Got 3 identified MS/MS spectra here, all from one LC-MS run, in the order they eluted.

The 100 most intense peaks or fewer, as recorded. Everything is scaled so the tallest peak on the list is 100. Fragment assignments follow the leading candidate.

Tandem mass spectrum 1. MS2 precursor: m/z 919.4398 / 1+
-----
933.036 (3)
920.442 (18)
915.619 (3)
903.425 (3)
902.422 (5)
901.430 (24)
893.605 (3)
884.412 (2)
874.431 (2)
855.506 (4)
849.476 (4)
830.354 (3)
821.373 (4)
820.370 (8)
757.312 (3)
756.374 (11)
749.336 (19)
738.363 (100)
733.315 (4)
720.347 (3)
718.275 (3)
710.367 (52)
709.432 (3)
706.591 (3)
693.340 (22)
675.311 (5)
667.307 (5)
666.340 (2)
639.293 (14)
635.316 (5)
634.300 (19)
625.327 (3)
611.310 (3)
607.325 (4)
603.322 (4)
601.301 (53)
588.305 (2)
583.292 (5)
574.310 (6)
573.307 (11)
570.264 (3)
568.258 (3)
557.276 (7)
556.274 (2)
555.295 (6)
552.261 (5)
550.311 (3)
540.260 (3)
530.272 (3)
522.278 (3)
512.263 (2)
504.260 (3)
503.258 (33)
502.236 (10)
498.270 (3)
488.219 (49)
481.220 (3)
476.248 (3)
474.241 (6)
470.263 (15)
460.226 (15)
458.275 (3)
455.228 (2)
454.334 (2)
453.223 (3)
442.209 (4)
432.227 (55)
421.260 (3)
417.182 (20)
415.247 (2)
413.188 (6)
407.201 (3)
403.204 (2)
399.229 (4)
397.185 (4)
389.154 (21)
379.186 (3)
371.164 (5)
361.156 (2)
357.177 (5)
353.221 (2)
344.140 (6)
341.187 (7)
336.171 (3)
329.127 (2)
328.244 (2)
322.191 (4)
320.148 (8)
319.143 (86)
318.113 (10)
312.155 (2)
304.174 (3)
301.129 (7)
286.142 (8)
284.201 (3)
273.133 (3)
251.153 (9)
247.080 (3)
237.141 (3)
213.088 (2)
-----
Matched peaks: 319.143 y2, 432.227 y3, 503.258 y4, 634.300 y5, 749.336 y6, 820.370 y7, 286.142 b3, 417.182 b4, 488.219 b5, 601.301 b6, 738.363 b7, 301.129 y2-H2O, 583.292 b6-H2O, 720.347 b7-H2O, 460.226 a5, 573.307 a6, 710.367 a7, 901.430 p-H2O, 902.422 p-NH3, 247.080 DM internal, 251.153 LH internal, 318.113 ADM internal, 322.191 ALH internal, 389.154 ADMA internal, 453.223 MALH internal, 320.148 y2 isotope, 504.260 y4 isotope, 574.310 a6 isotope, 821.373 y7 isotope, 903.425 p-NH3 isotope
Candidate sequences:
* VADMALHY (prob. 99%)
Chemical formula: C41H62N10O12S; Share of listed intensity explained: 68%; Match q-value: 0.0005; Species: Homo sapiens

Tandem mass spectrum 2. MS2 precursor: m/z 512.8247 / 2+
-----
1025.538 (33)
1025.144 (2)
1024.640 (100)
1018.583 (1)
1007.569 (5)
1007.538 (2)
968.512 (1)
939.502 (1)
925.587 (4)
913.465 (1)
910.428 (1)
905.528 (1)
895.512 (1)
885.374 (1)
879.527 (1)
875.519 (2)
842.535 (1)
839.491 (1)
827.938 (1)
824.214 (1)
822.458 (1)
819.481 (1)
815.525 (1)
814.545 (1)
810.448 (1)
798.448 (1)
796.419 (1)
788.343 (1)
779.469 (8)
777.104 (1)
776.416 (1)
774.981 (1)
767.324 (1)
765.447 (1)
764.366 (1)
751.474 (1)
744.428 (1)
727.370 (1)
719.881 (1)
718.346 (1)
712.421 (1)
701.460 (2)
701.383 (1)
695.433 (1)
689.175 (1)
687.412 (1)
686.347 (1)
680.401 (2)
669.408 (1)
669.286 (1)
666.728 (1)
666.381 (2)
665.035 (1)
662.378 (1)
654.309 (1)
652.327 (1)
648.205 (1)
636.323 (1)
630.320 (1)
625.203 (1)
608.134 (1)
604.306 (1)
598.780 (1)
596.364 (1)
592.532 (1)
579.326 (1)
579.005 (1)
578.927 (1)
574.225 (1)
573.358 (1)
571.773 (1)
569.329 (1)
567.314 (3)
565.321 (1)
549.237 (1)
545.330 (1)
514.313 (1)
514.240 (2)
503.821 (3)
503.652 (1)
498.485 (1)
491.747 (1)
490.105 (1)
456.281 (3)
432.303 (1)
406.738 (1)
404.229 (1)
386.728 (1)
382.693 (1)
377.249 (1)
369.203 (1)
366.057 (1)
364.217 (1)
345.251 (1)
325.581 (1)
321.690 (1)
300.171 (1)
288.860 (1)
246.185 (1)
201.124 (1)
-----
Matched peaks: 246.185 y2, 345.251 y3, 573.358 y5, 701.460 y6, 814.545 y7, 567.314 b5, 680.401 b6, 779.469 b7, 751.474 a7, 503.821 p-H2O++, 1024.640 p
Candidate sequences:
* [Gln->pyro-Glu]-QVLKDLVKV (prob. 90%)
Chemical formula: C48H85N11O13; Share of listed intensity explained: 57%; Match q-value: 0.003; Species: Homo sapiens

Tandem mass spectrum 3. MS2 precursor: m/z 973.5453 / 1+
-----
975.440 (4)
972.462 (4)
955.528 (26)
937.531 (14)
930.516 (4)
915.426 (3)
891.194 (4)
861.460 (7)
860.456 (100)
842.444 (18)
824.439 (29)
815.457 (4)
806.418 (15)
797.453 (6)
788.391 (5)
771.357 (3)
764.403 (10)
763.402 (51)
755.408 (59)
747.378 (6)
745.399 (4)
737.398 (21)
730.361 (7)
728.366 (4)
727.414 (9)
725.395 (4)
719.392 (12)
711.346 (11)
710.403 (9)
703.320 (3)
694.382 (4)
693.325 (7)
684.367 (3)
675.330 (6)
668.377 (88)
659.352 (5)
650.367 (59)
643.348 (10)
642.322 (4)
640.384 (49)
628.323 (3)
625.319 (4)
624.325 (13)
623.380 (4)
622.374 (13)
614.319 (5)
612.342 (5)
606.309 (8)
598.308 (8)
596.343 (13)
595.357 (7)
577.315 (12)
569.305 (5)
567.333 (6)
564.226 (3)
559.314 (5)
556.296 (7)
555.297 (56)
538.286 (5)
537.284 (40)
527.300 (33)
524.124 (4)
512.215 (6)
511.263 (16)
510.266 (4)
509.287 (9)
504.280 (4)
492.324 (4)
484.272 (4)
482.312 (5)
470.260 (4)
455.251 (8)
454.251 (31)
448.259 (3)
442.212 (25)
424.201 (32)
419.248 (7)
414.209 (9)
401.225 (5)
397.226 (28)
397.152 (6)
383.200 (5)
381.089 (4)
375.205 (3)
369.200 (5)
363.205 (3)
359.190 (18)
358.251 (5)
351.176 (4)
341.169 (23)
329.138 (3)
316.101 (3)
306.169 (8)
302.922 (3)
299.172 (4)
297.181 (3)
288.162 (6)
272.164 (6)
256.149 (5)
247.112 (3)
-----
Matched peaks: 306.169 y3, 419.248 y4, 577.315 y6, 763.402 y7, 860.456 y8, 397.226 b3, 454.251 b4, 555.297 b5, 668.377 b6, 755.408 b7, 842.444 b8, 288.162 y3-H2O, 559.314 y6-H2O, 745.399 y7-H2O, 537.284 b5-H2O, 650.367 b6-H2O, 737.398 b7-H2O, 824.439 b8-H2O, 527.300 a5, 640.384 a6, 727.414 a7, 955.528 p-H2O, 272.164 GTL internal, 359.190 GTLS internal, 442.212 PWGT internal, 642.322 PWGTLS internal, 455.251 b4 isotope, 538.286 b5-H2O isotope, 556.296 b5 isotope, 764.403 y7 isotope, 861.460 y8 isotope
Candidate sequences:
* LPWGTLSSL (prob. 99%)
Chemical formula: C46H72N10O13; Share of listed intensity explained: 65%; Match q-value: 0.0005

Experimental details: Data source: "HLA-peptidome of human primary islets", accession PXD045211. The sample was obtained from Homo sapiens. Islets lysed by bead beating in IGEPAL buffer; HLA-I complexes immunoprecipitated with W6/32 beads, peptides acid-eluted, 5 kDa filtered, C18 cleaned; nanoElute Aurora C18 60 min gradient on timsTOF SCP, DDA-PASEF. The sample: material: pancreatic islets; clinical group: non-diabetic donor; treatment: none (untreated); extract: HLA class I-bound peptides (W6/32 immunoprecipitation). The peptides were not produced by a protease digestion step. Data were collected on timsTOF SCP.